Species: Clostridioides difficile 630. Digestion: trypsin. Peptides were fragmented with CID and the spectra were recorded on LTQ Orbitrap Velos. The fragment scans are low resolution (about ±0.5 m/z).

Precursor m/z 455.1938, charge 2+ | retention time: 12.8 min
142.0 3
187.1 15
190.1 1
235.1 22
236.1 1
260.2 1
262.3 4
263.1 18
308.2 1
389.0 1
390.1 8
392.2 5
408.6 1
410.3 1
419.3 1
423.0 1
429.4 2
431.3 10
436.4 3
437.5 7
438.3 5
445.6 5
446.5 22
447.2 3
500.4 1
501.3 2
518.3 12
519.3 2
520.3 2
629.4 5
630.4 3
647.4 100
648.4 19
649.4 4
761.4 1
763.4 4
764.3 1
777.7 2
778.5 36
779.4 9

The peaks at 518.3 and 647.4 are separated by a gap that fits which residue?
Between the peaks lies a gap of 129.1, matching glutamate (E), for which the residue mass is 129.0.

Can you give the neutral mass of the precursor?
Using (m/z − 1.00728) × 2, the mass is 908.373 Da.

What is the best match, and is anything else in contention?
MMEQQDK
ID confidence: confident, 99%
Competing matches: none

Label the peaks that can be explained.
y5 = 647.4 | y6 = 778.5 | p-H2O++ = 446.5 | a2 = 235.1 | b5 = 648.4 | b2 = 263.1 | y4 = 518.3 | y6 isotope = 779.4 | y6++ = 390.1 | b3 = 392.2 | y5-H2O = 629.4 | y2 = 262.3 | b6 = 763.4 | b5 isotope = 649.4 | b4 = 520.3 | y4-NH3 = 501.3 | y4 isotope = 519.3 | b6 isotope = 764.3

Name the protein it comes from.
Glyceraldehyde-3-phosphate dehydrogenase (gapA, Q181T9), residues 20 to 26.

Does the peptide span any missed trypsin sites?
It has none.